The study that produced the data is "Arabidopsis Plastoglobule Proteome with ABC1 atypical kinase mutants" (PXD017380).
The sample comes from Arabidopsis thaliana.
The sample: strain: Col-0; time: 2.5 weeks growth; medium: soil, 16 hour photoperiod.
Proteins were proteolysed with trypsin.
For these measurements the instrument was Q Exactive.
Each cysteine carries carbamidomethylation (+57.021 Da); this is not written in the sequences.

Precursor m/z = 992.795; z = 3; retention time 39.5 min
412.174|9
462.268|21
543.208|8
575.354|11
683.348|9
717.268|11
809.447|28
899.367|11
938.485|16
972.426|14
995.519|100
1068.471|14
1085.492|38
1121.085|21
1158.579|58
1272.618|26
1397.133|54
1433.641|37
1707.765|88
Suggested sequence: AIPSDENKDWISSTCNYGESFISSIR (0.90)
PTMs: only the fixed ones
Explained intensity: 62%
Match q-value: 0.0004
Fragment matches: 462.268 is y4, 575.354 is y5, 809.447 is y7, 938.485 is y8, 995.519 is y9, 1158.579 is y10, 1272.618 is y11, 1707.765 is y15, 543.208 is internal PSDEN